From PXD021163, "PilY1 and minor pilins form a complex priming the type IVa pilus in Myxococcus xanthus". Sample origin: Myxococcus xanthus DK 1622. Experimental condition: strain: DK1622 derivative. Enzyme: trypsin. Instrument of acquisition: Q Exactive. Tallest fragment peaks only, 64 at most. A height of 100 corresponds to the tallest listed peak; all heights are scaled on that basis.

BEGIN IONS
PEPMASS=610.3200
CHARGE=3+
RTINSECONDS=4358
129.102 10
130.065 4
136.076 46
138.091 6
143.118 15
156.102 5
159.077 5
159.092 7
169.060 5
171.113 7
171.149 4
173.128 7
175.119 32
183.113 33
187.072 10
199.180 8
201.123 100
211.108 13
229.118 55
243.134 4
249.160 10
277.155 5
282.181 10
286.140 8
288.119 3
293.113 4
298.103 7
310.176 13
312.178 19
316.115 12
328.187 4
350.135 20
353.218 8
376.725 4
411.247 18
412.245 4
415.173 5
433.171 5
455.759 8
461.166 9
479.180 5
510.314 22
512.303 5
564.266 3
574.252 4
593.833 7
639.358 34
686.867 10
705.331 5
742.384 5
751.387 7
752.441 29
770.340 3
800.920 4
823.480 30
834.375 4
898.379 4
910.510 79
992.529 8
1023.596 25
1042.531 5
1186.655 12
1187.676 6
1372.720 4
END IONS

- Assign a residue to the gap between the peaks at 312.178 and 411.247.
  Between the peaks lies a gap of 99.069, matching valine (V), for which the residue mass is 99.068.

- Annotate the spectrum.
  Imm-Y	136.076
int(SA)	159.077
int(EG-H2O)	169.060
y1	175.119
int(EG)	187.072
a2	201.123
b2-H2O	211.108
b2	229.118
int(LE)	243.134
int(YL-CO)	249.160
int(YL)	277.155
int(VEG)	286.140
int(EY)	293.113
int(EGE-H2O)	298.103
b3-H2O	310.176
y2	312.178
int(EGE)	316.115
b3	328.187
int(GEY)	350.135
y6++	376.725
y3	411.247
y7++	412.245
y8++	455.759
int(EGEY)	479.180
y4	510.314
y9++	512.303
y10++	593.833
y5	639.358
y12++	686.867
y13-H2O++	742.384
y13++	751.387
y6	752.441
y14++	800.920
y7	823.480
y8	910.510
y9	1023.596
y10	1186.655
y12	1372.720

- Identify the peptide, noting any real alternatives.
  EVVEGEYLSALEVVHR
Conf.: very strong, 99%